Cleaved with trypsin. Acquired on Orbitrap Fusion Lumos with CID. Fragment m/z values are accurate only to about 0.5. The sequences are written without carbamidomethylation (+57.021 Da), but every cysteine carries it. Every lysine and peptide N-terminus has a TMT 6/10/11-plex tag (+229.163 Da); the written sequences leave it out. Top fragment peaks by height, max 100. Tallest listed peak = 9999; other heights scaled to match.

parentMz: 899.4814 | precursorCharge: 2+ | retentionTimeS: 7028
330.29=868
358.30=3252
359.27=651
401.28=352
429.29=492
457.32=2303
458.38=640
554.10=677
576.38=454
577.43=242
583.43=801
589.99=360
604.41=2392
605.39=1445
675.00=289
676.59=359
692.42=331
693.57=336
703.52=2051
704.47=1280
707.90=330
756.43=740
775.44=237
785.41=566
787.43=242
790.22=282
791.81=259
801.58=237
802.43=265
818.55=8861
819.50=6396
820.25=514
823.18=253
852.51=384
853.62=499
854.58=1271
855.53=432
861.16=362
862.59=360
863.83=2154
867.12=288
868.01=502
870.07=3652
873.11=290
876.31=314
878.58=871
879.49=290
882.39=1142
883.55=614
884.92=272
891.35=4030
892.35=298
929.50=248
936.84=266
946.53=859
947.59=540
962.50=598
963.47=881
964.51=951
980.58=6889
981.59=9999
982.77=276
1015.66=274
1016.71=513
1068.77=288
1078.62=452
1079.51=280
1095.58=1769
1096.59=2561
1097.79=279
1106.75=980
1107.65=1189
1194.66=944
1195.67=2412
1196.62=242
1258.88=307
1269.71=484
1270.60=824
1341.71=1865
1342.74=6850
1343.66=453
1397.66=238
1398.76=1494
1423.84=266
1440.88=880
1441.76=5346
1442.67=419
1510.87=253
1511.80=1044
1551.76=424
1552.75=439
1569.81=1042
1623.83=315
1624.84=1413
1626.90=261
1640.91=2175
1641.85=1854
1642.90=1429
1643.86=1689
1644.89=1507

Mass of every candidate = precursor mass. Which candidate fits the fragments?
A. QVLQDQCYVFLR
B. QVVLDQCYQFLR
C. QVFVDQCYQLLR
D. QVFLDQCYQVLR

Selected: C, QVFVDQCYQLLR. Matches among the b and y ions: 7 for A, 6 for B, 19 for C and 8 for D.

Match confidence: confident
Peak annotations: 330.29 (a1), 358.30 (b1), 359.27 (b1 13C), 401.28 (y3), 429.29 (a2), 457.32 (b2), 458.38 (b2 13C), 576.38 (a3), 604.41 (b3), 692.42 (y5), 703.52 (b4), 801.58 (b5-NH3), 818.55 (b5), 852.51 (y6), 891.35 (p-NH3^2+), 929.50 (b6-NH3), 946.53 (b6), 947.59 (b6 13C), 962.50 (y7-H2O), 963.47 (y7-NH3), 980.58 (y7), 1095.58 (y8), 1106.75 (b7), 1194.66 (y9), 1269.71 (b8), 1341.71 (y10), 1397.66 (b9), 1423.84 (y11-NH3), 1440.88 (y11), 1510.87 (b10), 1623.83 (b11)